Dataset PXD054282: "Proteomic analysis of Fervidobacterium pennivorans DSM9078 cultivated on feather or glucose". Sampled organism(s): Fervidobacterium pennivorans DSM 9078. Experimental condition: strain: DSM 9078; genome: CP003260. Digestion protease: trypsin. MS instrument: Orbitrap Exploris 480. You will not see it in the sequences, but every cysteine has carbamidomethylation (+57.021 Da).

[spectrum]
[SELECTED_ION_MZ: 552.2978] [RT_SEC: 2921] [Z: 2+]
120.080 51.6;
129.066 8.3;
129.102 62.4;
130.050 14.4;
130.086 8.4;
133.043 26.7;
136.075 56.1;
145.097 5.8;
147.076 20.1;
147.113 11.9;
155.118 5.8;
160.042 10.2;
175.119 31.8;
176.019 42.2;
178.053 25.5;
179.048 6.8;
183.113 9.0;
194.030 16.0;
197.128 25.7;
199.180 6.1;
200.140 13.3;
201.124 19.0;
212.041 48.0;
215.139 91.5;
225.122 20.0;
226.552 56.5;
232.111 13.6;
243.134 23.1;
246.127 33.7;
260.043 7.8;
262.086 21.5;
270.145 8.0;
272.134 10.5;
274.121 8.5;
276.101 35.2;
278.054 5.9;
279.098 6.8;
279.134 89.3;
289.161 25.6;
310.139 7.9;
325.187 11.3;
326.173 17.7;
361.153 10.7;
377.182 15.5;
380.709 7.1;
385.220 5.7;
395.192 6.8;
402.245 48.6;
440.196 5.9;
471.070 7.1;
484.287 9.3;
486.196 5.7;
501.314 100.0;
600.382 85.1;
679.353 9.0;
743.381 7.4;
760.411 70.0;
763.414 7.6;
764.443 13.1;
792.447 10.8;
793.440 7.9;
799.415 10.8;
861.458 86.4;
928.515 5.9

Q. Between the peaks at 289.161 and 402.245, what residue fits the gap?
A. Spacing 113.084 -> leucine or isoleucine (L/I), residue mass 113.084.

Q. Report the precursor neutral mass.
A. 1102.581 Da, where the mass equals 2 times (m/z − 1.00728).

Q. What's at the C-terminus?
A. The residue is arginine (R).

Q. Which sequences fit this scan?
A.
#1 ELTCVVLNR	0.99

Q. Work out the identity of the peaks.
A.
175.12,y1
289.16,y2
402.25,y3
501.31,y4
600.38,y5
760.41,y6
380.71,y6^2
861.46,y7
243.13,b2
272.13,y2-NH3
385.22,y3-NH3
484.29,y4-NH3
743.38,y6-NH3
225.12,b2-H2O
326.17,b3-H2O
486.20,b4-H2O
215.14,a2
262.09,internal TC
361.15,internal TCV
133.04,imm. C(cam)

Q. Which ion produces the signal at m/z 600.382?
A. Ion: y5. m/z: 600.382. Corresponds to the last 5 residues (VVLNR), charge 1+.

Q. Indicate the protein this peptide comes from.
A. Fructose-1,6-bisphosphatase (Ferpe_1596, H9UDR2), residues 158 to 166.

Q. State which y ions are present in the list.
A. y1, y2, y3, y4, y5, y6 and y7.